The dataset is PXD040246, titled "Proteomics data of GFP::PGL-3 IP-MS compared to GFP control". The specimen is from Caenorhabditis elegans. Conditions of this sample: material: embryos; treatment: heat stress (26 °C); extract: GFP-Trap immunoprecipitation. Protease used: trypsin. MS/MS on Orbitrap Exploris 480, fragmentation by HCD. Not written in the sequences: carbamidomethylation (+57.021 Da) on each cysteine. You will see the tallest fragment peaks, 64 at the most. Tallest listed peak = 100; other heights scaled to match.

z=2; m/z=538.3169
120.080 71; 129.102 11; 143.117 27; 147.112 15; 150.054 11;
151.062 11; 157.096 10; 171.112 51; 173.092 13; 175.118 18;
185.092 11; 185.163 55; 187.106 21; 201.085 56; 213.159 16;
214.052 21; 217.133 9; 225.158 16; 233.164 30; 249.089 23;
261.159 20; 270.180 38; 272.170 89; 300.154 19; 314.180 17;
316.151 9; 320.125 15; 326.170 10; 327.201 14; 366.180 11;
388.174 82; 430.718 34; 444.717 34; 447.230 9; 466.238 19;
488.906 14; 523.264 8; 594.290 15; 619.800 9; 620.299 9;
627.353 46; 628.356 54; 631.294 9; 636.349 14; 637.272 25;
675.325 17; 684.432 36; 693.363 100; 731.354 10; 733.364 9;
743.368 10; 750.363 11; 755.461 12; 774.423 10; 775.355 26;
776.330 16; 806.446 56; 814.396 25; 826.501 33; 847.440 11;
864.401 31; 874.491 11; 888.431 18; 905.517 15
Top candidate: VAVIGVAGAYR
How sure: 0.99
Could also be: none
Modifications: none; Intensity explained: 21%; Bonds covered: 6 of 10; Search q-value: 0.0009; Protein match: GB1/RHD3-type G domain-containing protein (atln-1, Q9BMU4); Measured neutral mass: 1074.619 Da; Residues the ladder does not order: V1-A2, V6-A7, G8-Y10
Assigned peaks:
- a2, 143.117
- b2, 171.112
- y1, 175.118
- b3, 270.180
- y4, 466.238
- y6, 636.349
- y7, 693.363
- y8, 806.446
- y9, 905.517